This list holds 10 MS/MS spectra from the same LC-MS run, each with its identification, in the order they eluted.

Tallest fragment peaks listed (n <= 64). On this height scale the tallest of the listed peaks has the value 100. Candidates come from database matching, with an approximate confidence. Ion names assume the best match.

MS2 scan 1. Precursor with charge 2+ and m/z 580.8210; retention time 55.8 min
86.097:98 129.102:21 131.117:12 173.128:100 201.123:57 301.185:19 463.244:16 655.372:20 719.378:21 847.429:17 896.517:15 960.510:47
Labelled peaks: a2 173.128; Imm-L/I 86.097; b2 201.123; y9 960.510; y1-H2O 129.102; y7 719.378; y7-CH4SO 655.372; y3 301.185; y8 847.429; y9-CH4SO 896.517
Call: TVLQM[+15.9949]GTIGPK
Estimated probability: 90%
Matched intensity: 94%; Taxon: Chlamydomonas reinhardtii

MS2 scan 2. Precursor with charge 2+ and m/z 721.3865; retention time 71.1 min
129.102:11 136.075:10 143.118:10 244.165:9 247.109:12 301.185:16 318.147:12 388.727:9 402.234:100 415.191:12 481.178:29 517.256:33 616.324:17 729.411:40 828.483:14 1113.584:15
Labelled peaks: y4 402.234; y7 729.411; y5 517.256; y6 616.324; y11 1113.584; y8 828.483; y1-H2O 129.102
Call: GTGINGNVLVDPSAK
Estimated probability: 90%
Matched intensity: 66%; Taxon: Chlamydomonas reinhardtii

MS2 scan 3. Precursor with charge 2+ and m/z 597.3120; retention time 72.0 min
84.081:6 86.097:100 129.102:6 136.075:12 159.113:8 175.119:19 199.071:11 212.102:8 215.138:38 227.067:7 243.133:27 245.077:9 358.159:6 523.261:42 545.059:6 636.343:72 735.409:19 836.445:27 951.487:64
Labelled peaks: Imm-L/I 86.097; y5 636.343; y8 951.487; y4 523.261; a2 215.138; b2 243.133; y6 735.409; y1 175.119; Imm-Y 136.075; int. ED 245.077; int. ED-H2O 227.067; b3 358.159
Call: LEDTVLGQYR
Estimated probability: 99%
Matched intensity: 85%; Taxon: Chlamydomonas reinhardtii

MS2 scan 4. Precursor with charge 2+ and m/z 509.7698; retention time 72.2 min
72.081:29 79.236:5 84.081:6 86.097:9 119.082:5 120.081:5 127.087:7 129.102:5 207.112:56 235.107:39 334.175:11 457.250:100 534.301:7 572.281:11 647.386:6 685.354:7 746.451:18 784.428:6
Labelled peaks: y4 457.250; a2 207.112; b2 235.107; Imm-V 72.081; y5 572.281; b3 334.175; Imm-L/I 86.097; y6 685.354; y7 784.428; Imm-F 120.081
Call: SFVLDPANR
Estimated probability: 99%
Matched intensity: 82%; Taxon: Chlamydomonas reinhardtii

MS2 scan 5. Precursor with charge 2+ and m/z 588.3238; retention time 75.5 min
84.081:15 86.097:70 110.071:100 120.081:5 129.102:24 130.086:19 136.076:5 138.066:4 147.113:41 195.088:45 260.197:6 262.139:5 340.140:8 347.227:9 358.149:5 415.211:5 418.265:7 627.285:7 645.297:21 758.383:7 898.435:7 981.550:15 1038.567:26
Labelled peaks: Imm-H 110.071; Imm-L/I 86.097; b2 195.088; y1 147.113; y10 1038.567; y1-H2O 129.102; b6 645.297; y1-NH3 130.086; Imm-K-NH3 84.081; y9 981.550; y3 347.227; b3-H2O 340.140; y4 418.265; b9-H2O 898.435; b7 758.383; b6-H2O 627.285; y2 260.197; Imm-Y 136.076; b8^2+ 415.211; b3 358.149
Call: HGYSVTIASIK
Estimated probability: 99%
Matched intensity: 97%; Taxon: Chlamydomonas reinhardtii

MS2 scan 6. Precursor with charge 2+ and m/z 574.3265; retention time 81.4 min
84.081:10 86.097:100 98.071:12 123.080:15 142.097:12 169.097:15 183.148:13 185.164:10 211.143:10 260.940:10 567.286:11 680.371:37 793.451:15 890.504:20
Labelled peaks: Imm-L/I 86.097; y6 680.371; y8 890.504; b2-H2O 169.097; y7 793.451; int. PL-CO 183.148; y5 567.286; int. PL 211.143
Call: VSAPLLASAYR
Estimated probability: 90%
Matched intensity: 76%; Taxon: Chlamydomonas reinhardtii

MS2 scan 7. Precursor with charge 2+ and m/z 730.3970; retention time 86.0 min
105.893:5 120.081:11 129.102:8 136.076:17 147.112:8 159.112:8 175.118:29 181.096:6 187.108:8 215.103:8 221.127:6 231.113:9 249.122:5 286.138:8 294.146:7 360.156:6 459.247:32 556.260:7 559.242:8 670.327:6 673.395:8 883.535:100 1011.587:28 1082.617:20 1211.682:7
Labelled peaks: y8 883.535; y1 175.118; y10 1011.587; y11 1082.617; Imm-F 120.081; b2-H2O 231.113; b6-H2O 559.242; int. SV 187.108; y6 673.395; int. SV-CO 159.112; y12 1211.682; b3-H2O 360.156; a2 221.127; b2 249.122
Call: FTEAGAPISVAQIR
Estimated probability: 90%
Matched intensity: 70%; Taxon: Chlamydomonas reinhardtii

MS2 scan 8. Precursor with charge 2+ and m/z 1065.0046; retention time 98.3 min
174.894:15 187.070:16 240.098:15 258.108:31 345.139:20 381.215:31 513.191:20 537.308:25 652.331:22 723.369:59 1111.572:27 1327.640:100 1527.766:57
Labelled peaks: y12 1327.640; y7 723.369; y14 1527.766; y3 381.215; b2 258.108; y10 1111.572; y5 537.308; y6 652.331; b3 345.139; b5-H2O 513.191; int. GE 187.070; b2-H2O 240.098
Call: QESGEATVTDFQLADGVYAK
Estimated probability: 90%
Matched intensity: 97%; Taxon: Chlamydomonas reinhardtii

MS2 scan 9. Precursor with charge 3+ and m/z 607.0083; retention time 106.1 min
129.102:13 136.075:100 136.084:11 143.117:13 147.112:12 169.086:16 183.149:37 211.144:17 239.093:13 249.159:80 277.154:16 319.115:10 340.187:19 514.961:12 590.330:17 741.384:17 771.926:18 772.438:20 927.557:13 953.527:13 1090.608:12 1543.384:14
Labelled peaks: Imm-Y 136.075; a2 249.159; int. PL-CO 183.149; b13^2+ 772.438; int. PLE 340.187; y13^2+ 771.926; int. PLELH 590.330; y6 741.384; int. PL 211.144; b2 277.154; y8 953.527; y1-H2O 129.102; y9 1090.608; y1 147.112
Call: IYPLELHIVHQVTEK
Estimated probability: 90%
Matched intensity: 79%; Taxon: Chlamydomonas reinhardtii

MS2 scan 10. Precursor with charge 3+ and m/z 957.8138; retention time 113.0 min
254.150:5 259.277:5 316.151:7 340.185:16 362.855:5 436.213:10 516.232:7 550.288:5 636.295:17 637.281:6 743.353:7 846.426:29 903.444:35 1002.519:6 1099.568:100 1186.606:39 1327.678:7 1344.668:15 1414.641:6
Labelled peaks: y11 1099.568; y12 1186.606; y9 903.444; y8 846.426; y6 636.295; int. PLE 340.185; y14 1344.668; y4 436.213; b7 743.353; b3 316.151; b5 516.232; y10 1002.519; y11^2+ 550.288; int. PVG 254.150
Call: SLDAEVQTGSSPLELSASPVGPLAESSSR
Estimated probability: 90%
Matched intensity: 91%; Taxon: Chlamydomonas reinhardtii

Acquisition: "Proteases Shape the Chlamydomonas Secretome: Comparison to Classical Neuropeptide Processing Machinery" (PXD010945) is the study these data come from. Origin (species): Chlamydomonas reinhardtii. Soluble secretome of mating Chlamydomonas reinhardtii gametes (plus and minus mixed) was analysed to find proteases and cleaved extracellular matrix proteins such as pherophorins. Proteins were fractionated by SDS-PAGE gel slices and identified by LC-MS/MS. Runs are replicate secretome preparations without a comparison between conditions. The sample: material: soluble secretome of mating gametes; extract: SDS-PAGE gel slice, tryptic digest. The protein sample was treated with trypsin for digestion. The instrument used was Orbitrap Fusion.